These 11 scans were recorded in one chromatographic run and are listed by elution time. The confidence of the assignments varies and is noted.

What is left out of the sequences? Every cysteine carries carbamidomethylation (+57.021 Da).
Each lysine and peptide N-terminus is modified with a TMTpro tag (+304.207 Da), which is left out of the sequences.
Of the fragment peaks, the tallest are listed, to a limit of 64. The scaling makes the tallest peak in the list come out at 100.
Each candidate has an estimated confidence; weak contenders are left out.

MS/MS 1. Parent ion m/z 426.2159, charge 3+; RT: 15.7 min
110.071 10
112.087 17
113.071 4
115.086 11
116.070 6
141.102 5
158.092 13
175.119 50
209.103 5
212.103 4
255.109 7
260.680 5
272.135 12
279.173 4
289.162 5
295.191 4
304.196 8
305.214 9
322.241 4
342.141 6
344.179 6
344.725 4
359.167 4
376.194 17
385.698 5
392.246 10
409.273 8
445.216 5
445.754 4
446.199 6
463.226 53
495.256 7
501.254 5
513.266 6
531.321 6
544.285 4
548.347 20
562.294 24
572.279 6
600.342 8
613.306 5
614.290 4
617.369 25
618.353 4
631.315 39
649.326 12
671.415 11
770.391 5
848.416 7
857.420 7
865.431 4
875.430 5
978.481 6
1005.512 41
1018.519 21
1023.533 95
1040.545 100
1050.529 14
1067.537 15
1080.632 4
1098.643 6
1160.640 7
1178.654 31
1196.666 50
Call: SRS[Phospho]VSSNR [0.99]
Explained peaks: 112.087: R-NH3 immonium | 158.092: y_1-NH3 | 175.119: y_1 | 272.135: y_2-NH3 | 289.162: y_2 | 305.214: cleaved tag | 359.167: y_3-NH3 | 376.194: y_3 | 392.246: b_1 | 445.216: y_4-H2O | 445.754: b_6-H3PO4^2+ | 446.199: y_4-NH3 | 463.226: y_4 | 531.321: b_2-NH3 | 544.285: y_5-H2O | 548.347: b_2 | 562.294: y_5 | 617.369: b_3-H3PO4 | 631.315: y_6-H3PO4

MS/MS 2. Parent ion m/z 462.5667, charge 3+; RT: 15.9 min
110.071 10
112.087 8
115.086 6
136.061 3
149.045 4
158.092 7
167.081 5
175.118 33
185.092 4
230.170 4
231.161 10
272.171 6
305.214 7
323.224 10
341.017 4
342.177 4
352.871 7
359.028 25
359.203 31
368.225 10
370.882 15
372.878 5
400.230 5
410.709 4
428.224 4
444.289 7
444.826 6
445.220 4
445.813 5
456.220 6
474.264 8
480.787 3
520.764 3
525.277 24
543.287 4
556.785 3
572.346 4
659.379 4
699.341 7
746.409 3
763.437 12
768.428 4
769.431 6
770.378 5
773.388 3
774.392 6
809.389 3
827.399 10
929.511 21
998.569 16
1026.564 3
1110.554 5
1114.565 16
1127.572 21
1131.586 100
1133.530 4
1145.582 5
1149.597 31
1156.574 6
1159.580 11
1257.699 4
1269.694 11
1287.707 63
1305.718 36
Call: RQSSPS[Phospho]PSR [0.98]
Explained peaks: 112.087: R-NH3 immonium | 158.092: y_1-NH3 | 175.118: y_1 | 231.161: b_1^2+ | 305.214: cleaved tag | 342.177: y_3-NH3 | 359.203: y_3 | 428.224: y_4-H3PO4 | 525.277: y_5-H3PO4 | 572.346: b_2-NH3 | 659.379: b_3-NH3 | 699.341: y_7-H3PO4 | 746.409: b_4-NH3 | 763.437: b_4 | 827.399: y_8-H3PO4 | 929.511: b_6-H3PO4 | 1026.564: b_7-H3PO4

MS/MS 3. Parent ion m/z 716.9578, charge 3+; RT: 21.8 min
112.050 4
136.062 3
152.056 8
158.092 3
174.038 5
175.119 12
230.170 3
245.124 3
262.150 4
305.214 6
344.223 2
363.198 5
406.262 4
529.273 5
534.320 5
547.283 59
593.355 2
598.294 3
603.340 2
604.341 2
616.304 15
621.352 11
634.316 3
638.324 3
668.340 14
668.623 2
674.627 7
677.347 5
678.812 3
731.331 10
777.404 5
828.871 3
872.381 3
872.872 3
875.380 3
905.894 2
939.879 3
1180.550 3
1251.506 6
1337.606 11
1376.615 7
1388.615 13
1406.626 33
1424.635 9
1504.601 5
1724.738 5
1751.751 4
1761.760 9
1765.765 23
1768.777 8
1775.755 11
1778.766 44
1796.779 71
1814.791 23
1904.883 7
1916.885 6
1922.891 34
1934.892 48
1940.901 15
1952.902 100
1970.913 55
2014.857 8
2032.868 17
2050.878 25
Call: TQSS[Phospho]SCERDS[Phospho]PSTSR [0.50] / TQSSS[Phospho]CERDS[Phospho]PSTSR [0.40]
Explained peaks, assuming the first: 158.092: y_1-NH3 | 175.119: y_1 | 245.124: y_2-NH3 | 262.150: y_2 | 305.214: cleaved tag | 363.198: y_3 | 406.262: b_1 | 529.273: y_5-H2O | 534.320: b_2 | 547.283: y_5 | 593.355: a_3 | 603.340: b_3-H2O | 616.304: y_6-H3PO4 | 621.352: b_3 | 731.331: y_7-H3PO4 | 777.404: b_5-H3PO4 | 875.380: b_5 | 1337.606: b_9-H3PO4 | 1504.601: b_10-H3PO4

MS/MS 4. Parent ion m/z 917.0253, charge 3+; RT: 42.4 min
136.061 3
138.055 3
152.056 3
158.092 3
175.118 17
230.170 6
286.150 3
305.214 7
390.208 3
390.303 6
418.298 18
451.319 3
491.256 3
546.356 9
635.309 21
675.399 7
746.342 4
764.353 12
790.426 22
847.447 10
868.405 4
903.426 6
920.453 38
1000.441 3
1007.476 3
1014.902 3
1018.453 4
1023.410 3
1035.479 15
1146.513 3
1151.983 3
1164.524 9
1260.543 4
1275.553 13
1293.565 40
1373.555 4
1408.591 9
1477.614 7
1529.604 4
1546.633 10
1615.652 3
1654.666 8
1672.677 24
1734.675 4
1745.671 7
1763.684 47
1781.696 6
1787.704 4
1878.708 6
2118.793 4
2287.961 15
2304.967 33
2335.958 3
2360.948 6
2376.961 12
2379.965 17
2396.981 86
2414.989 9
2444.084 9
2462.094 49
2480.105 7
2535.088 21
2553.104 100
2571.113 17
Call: LQEDGCS[Phospho]S[Phospho]DEEDREGSTSQR [0.99]
Explained peaks: 158.092: y_1-NH3 | 175.118: y_1 | 286.150: y_2-NH3 | 305.214: cleaved tag | 390.208: y_3 | 390.303: a_1 | 418.298: b_1 | 491.256: y_4 | 546.356: b_2 | 635.309: y_6 | 675.399: b_3 | 746.342: y_7-H2O | 764.353: y_7 | 790.426: b_4 | 847.447: b_5 | 903.426: y_8-NH3 | 920.453: y_8 | 1007.476: b_6 | 1018.453: y_9-NH3 | 1035.479: y_9 | 1146.513: y_10-H2O | 1164.524: y_10 | 1275.553: y_11-H2O | 1293.565: y_11 | 1408.591: y_12 | 1477.614: y_13-H3PO4

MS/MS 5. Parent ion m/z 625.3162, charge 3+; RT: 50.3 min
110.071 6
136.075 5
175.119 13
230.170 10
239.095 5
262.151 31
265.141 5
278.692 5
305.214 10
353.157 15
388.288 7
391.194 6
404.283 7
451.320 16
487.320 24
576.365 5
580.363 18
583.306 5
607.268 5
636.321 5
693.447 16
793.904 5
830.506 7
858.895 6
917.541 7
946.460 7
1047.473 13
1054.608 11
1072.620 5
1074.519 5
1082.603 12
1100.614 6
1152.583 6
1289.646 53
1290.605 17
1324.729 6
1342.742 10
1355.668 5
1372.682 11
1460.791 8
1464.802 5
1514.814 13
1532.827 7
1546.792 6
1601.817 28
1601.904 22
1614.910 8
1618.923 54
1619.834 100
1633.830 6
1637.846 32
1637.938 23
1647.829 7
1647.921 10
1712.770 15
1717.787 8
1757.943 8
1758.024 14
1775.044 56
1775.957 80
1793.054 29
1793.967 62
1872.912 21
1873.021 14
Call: VT[Phospho]PTQSLRSEESR [0.95]
Explained peaks: 175.119: y_1 | 262.151: y_2 | 305.214: cleaved tag | 391.194: y_3 | 404.283: b_1 | 487.320: b_2-H3PO4 | 607.268: y_5 | 636.321: y_11-H2O^2+ | 946.460: y_8-NH3 | 1074.519: y_9-NH3 | 1289.646: y_11 | 1372.682: y_12-H3PO4 | 1514.814: b_11-H3PO4

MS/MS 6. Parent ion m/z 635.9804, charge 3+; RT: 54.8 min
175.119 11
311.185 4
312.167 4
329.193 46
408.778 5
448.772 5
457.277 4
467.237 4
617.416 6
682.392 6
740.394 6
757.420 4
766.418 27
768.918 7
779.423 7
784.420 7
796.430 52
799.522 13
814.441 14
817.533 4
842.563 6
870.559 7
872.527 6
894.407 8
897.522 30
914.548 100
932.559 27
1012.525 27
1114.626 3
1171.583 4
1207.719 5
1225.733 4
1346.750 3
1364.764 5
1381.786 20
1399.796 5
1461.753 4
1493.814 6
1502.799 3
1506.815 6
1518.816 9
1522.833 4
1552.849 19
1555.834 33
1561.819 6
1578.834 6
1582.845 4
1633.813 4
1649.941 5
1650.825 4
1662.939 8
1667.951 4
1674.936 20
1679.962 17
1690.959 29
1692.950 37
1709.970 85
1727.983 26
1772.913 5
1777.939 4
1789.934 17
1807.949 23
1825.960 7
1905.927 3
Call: RRIS[Phospho]DPLTSS[Phospho]PGR [0.95]
Explained peaks: 175.119: y_1 | 311.185: y_3-H2O | 312.167: y_3-NH3 | 329.193: y_3 | 617.416: b_2 | 796.430: y_8-H3PO4 | 799.522: b_4-H3PO4 | 894.407: y_8 | 914.548: b_5-H3PO4 | 1012.525: b_5 | 1225.733: b_8-H3PO4 | 1905.927: precursor

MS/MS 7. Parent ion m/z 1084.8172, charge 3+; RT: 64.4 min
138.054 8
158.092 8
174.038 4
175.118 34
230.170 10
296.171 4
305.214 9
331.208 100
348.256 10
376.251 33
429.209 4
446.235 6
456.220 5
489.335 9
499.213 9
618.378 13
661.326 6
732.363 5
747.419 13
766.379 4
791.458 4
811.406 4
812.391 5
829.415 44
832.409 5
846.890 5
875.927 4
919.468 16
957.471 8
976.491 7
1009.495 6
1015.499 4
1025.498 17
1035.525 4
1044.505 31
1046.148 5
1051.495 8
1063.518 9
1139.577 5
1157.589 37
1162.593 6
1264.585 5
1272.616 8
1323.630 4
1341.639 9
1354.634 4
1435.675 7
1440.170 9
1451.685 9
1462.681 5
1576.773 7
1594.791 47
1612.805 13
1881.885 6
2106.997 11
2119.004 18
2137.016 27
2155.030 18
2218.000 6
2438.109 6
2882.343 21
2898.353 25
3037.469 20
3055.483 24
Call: ALEEGDGSVSGSS[Phospho]PRS[Phospho]DISQPASQDGVR [0.90]
Explained peaks: 158.092: y_1-NH3 | 175.118: y_1 | 305.214: cleaved tag | 331.208: y_3 | 348.256: a_1 | 376.251: b_1 | 429.209: y_4-NH3 | 446.235: y_4 | 489.335: b_2 | 499.213: int. PASQD | 618.378: b_3 | 661.326: y_6 | 732.363: y_7 | 747.419: b_4 | 811.406: y_8-H2O | 812.391: y_8-NH3 | 829.415: y_8 | 846.890: y_15^2+ | 919.468: b_6 | 957.471: y_9 | 976.491: b_7 | 1035.525: a_8 | 1044.505: y_10 | 1063.518: b_8 | 1139.577: y_11-H2O | 1157.589: y_11 | 1162.593: b_9 | 1272.616: y_12 | 1341.639: y_13-H3PO4 | 1594.791: y_15-H3PO4

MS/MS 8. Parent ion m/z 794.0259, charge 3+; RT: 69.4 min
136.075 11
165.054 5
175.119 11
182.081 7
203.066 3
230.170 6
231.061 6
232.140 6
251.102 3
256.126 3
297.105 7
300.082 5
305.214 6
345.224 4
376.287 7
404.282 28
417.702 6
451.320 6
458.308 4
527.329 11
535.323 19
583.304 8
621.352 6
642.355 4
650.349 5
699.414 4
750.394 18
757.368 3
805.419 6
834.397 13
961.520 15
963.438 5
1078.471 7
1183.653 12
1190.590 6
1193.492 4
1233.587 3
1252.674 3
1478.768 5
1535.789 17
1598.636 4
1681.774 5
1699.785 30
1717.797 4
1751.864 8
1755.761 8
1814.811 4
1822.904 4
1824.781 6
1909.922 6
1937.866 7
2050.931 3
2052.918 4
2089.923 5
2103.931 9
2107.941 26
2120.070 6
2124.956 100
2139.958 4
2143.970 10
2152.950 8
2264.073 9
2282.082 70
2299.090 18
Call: YDSSSTSSSDRYDS[Phospho]LLGR [0.99]
Explained peaks: 136.075: Y immonium | 175.119: y_1 | 232.140: y_2 | 305.214: cleaved tag | 345.224: y_3 | 458.308: y_4 | 527.329: y_5-H3PO4 | 583.304: b_2 | 642.355: y_6-H3PO4 | 757.368: b_4 | 805.419: y_7-H3PO4 | 961.520: y_8-H3PO4 | 1699.785: y_16-H3PO4 | 1755.761: b_13 | 1814.811: y_17-H3PO4 | 1824.781: b_14-H3PO4 | 1937.866: b_15-H3PO4

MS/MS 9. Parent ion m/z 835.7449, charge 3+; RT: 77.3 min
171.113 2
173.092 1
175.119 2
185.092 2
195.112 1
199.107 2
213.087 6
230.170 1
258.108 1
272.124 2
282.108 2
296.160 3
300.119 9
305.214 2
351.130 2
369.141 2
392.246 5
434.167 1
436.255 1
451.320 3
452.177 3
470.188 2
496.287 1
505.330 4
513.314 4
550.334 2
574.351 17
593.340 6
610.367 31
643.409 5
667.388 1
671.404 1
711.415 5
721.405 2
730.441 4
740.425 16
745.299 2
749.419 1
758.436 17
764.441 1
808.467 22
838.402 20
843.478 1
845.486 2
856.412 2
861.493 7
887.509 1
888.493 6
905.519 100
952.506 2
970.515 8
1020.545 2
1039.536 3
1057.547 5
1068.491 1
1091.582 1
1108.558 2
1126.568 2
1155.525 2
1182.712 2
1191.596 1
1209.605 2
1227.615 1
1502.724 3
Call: SLS[Phospho]PSPDSSTAADPPTPPQLR [0.98]
Explained peaks: 171.113: int. PT-CO | 173.092: int. TA | 175.119: y_1 | 185.092: int. PS | 195.112: int. PP | 199.107: int. PT | 213.087: int. PD | 258.108: int. AAD | 282.108: int. SPD-H2O | 296.160: int. PPT | 300.119: int. SPD | 305.214: cleaved tag | 392.246: b_1 | 436.255: int. PPQL | 496.287: y_4-NH3 | 505.330: b_2 | 513.314: y_4 | 574.351: b_3-H3PO4 | 593.340: y_5-NH3 | 610.367: y_5 | 671.404: b_4-H3PO4 | 711.415: y_6 | 758.436: b_5-H3PO4 | 808.467: y_7 | 838.402: b_5-H2O | 856.412: b_5 | 887.509: y_8-H2O | 888.493: y_8-NH3 | 905.519: y_8 | 970.515: b_7-H3PO4 | 1020.545: y_9 | 1057.547: b_8-H3PO4 | 1068.491: b_7 | 1091.582: y_10 | 1155.525: b_8 | 1502.724: b_13-H3PO4

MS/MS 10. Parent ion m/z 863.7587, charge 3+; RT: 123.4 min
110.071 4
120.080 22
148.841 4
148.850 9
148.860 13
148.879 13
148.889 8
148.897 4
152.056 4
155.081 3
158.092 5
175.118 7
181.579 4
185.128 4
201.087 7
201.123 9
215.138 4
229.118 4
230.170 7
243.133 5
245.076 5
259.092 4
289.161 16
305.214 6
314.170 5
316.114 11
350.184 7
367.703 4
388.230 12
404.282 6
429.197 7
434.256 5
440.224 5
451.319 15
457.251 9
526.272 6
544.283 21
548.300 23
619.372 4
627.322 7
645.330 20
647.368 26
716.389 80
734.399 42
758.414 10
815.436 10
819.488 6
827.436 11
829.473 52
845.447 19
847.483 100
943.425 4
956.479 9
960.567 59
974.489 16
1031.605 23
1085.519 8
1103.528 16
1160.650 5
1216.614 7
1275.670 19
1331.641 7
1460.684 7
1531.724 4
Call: ENVSLLAEDLEESLTSS[Phospho]VGGR [0.90] / ENVSLLAEDLEESLTS[Phospho]SVGGR [0.10]
Explained peaks, assuming the first: 158.092: y_1-NH3 | 175.118: y_1 | 185.128: int. LA | 201.087: int. AE | 201.123: int. SL | 215.138: int. LT | 229.118: int. DL | 243.133: int. LE | 245.076: int. ED | 259.092: int. EE | 289.161: y_3 | 305.214: cleaved tag | 314.170: int. LAE | 316.114: int. AED | 388.230: y_4 | 429.197: int. LAED | 434.256: b_1 | 457.251: y_5-H3PO4 | 544.283: y_6-H3PO4 | 548.300: b_2 | 619.372: a_3 | 645.330: y_7-H3PO4 | 647.368: b_3 | 716.389: b_4-H2O | 734.399: b_4 | 758.414: y_8-H3PO4 | 819.488: a_5 | 829.473: b_5-H2O | 845.447: y_9-H3PO4 | 847.483: b_5 | 943.425: y_9 | 960.567: b_6 | 974.489: y_10-H3PO4 | 1031.605: b_7 | 1103.528: y_11-H3PO4 | 1160.650: b_8 | 1216.614: y_12-H3PO4 | 1275.670: b_9 | 1331.641: y_13-H3PO4 | 1460.684: y_14-H3PO4 | 1531.724: y_15-H3PO4

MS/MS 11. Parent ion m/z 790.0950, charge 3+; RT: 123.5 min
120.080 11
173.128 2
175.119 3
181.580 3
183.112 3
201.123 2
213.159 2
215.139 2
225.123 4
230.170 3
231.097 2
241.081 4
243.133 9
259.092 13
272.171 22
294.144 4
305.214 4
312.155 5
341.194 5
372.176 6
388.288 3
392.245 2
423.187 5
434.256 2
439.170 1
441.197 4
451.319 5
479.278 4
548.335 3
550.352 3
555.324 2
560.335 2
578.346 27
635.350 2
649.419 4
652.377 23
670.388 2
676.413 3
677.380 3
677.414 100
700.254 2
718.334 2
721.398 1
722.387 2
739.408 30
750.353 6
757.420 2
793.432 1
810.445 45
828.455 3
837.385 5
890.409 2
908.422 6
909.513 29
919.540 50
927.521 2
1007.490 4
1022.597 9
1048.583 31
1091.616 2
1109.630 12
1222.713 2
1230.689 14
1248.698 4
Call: SSVVIEELSLVASPTLS[Phospho]PR [0.99]
Explained peaks: 173.128: int. LS-CO | 175.119: y_1 | 183.112: int. LS-H2O | 201.123: int. LS | 213.159: int. VI | 215.139: int. TL | 225.123: int. IE-H2O | 231.097: int. EE-CO | 241.081: int. EE-H2O | 243.133: int. IE | 259.092: int. EE | 272.171: y_2 | 305.214: cleaved tag | 341.194: y_3-H3PO4 | 372.176: int. IEE | 392.245: b_1 | 439.170: y_3 | 479.278: b_2 | 550.352: a_3 | 555.324: y_5-H3PO4 | 560.335: b_3-H2O | 578.346: b_3 | 649.419: a_4 | 652.377: y_6-H3PO4 | 677.414: b_4 | 739.408: y_7-H3PO4 | 750.353: y_6 | 810.445: y_8-H3PO4 | 837.385: y_7 | 890.409: y_8-H2O | 908.422: y_8 | 909.513: y_9-H3PO4 | 919.540: b_6 | 1007.490: y_9 | 1022.597: y_10-H3PO4 | 1048.583: b_7 | 1109.630: y_11-H3PO4 | 1222.713: y_12-H3PO4 | 1230.689: b_9-H2O | 1248.698: b_9

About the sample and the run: The sample comes from Mus musculus. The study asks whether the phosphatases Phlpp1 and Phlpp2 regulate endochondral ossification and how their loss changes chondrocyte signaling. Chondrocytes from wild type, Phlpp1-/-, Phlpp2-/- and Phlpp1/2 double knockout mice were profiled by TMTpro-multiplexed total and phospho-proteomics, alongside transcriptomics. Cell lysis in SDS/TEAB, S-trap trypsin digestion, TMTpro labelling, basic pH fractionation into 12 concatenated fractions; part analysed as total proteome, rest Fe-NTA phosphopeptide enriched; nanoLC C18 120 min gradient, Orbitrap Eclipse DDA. Recorded for this sample: material: chondrocytes; extract: phosphopeptide enriched (Fe-NTA); fraction: 12. The digesting enzyme was trypsin.